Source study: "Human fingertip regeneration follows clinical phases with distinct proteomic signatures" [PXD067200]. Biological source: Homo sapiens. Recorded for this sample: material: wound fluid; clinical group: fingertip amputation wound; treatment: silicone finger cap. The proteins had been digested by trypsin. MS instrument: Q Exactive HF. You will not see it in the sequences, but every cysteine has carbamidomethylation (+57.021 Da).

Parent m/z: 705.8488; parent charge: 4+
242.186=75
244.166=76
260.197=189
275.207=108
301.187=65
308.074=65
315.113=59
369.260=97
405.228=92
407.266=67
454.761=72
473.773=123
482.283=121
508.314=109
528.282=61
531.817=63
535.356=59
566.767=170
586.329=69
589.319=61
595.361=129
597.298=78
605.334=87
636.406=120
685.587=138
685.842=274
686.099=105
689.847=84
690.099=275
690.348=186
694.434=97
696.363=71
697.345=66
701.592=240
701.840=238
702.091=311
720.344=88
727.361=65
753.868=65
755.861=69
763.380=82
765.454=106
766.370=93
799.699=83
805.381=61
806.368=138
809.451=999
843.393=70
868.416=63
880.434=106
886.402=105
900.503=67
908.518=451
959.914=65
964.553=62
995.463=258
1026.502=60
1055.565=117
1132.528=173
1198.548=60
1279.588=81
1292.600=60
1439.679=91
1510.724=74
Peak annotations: no assignments
Peptide: unidentified